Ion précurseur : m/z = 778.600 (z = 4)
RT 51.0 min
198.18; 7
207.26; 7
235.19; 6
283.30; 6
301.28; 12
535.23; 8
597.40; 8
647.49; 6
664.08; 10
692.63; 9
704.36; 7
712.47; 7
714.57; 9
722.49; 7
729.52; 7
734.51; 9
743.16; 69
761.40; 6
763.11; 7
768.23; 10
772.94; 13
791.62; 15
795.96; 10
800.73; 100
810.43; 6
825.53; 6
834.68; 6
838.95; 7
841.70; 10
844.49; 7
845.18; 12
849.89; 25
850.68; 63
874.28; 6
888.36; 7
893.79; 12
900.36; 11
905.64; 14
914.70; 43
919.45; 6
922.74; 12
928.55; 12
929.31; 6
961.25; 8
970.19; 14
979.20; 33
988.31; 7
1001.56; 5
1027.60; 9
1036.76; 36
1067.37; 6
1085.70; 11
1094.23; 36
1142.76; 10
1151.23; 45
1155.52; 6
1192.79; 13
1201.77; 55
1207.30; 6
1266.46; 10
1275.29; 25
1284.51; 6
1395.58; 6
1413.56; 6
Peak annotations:
800.73,y13 2+
743.16,y12 2+
1201.77,y20 2+
1151.23,y19 2+
914.70,y15 2+
1036.76,y17 2+
1094.23,y18 2+
979.20,y16 2+
1275.29,y21 2+
849.89,y14 2+
791.62,y13-H2O 2+
905.64,y15-H2O 2+
970.19,y16-H2O 2+
301.28,a4
928.55,y23 3+
664.08,y10 2+
714.57,y11 2+
1027.60,y17-H2O 2+
597.40,y4
198.18,b3-H2O
712.47,y5
1413.56,b13
1155.52,b11
1284.51,b12
Putative IDs:
* GTGISFFTNDDEEVDGTEEVKEDRHER | 0.99
Neutral mass: 3110.371 Da

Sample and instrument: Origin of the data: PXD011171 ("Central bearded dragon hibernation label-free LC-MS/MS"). The sample is from Pogona vitticeps. Digestion protease: trypsin. Instrument for these spectra: Orbitrap Fusion Lumos. MS2 resolution: low (0.5 m/z tolerance).